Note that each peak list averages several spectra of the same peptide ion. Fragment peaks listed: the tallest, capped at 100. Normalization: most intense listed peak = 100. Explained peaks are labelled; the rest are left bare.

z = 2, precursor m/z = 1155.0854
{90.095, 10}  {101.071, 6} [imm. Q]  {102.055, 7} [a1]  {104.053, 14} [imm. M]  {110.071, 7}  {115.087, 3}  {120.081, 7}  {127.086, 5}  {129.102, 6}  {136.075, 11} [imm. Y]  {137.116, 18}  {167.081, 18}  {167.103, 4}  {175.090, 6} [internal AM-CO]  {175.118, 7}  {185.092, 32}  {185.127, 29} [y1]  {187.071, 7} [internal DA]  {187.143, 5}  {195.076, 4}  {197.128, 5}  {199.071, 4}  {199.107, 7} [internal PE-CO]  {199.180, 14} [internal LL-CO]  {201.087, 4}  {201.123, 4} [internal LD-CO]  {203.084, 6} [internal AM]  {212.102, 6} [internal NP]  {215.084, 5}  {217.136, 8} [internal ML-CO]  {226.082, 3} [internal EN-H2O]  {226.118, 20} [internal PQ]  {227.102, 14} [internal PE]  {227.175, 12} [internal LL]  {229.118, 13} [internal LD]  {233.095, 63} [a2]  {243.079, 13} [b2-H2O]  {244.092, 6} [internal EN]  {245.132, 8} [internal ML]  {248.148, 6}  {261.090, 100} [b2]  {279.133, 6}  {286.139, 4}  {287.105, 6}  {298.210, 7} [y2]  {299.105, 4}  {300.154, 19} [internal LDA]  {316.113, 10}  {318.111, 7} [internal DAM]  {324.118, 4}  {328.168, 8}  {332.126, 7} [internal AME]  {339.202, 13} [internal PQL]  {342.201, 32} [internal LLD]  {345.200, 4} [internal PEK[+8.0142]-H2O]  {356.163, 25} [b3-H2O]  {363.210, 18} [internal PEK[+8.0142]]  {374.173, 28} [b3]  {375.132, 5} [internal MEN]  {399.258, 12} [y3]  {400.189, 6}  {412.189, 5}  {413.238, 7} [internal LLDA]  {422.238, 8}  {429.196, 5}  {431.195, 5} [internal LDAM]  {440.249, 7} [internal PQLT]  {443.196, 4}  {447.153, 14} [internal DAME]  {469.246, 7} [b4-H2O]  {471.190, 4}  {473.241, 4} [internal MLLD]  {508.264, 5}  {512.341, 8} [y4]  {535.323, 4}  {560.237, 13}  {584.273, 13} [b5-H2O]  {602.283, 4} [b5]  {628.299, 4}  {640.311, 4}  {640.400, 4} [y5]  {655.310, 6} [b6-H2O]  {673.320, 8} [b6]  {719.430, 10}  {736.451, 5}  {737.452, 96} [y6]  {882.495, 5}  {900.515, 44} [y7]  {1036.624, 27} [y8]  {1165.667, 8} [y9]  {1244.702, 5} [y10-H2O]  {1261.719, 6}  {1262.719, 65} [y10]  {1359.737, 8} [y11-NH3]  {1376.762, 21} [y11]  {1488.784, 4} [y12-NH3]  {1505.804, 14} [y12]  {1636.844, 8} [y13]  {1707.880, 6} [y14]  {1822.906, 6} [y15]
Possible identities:
1) EMLLDAMENPEK[+8.0142]YPQLTIR[+10.0083] (prob. 0.99)
Formula: C88[13C]12H163N19[15N]6O32S2; Cleavages seen: 17 of 18; Protein: Formate acetyltransferase 1 (pflB, P09373); Protein positions: 714-732; Stretches of unproven order: E1-M2

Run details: This one is from Escherichia coli. The peptide ions were fragmented by HCD.